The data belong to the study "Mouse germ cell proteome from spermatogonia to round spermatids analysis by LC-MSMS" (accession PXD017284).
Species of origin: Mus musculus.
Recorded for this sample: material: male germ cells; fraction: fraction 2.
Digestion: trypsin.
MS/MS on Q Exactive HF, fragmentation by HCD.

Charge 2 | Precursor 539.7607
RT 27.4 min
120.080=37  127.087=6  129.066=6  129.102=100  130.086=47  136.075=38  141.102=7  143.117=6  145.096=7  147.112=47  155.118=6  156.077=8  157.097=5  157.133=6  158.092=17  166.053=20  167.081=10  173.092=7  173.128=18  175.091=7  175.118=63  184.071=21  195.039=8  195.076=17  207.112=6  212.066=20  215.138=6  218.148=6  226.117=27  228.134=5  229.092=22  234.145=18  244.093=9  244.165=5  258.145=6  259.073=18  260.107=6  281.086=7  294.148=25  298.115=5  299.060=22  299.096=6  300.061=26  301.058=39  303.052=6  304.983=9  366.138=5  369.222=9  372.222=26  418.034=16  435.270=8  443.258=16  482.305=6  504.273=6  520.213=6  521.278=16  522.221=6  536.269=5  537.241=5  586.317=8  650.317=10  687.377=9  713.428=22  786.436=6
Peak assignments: 129.102 -> y1-H2O, 130.086 -> y1-NH3, 147.112 -> y1, 212.066 -> b2-NH3, 229.092 -> b2, 294.148 -> y2, 298.115 -> b3-H2O, 299.096 -> b3-NH3, 536.269 -> y4, 586.317 -> y5-CH4SO, 650.317 -> y5, 786.436 -> y7-CH4SO
ID: NNSLNELM[Oxidation]K, probability 0.99
Mods: oxidation on M8
Formula: C43H75N13O17S
Calculated monoisotopic mass: 1077.5125 Da
Explained intensity: 30%
Taxon: Mus musculus
Precursor neutral mass: 1077.507 Da
Residues whose order the peaks leave open: S3-L4, E6-L7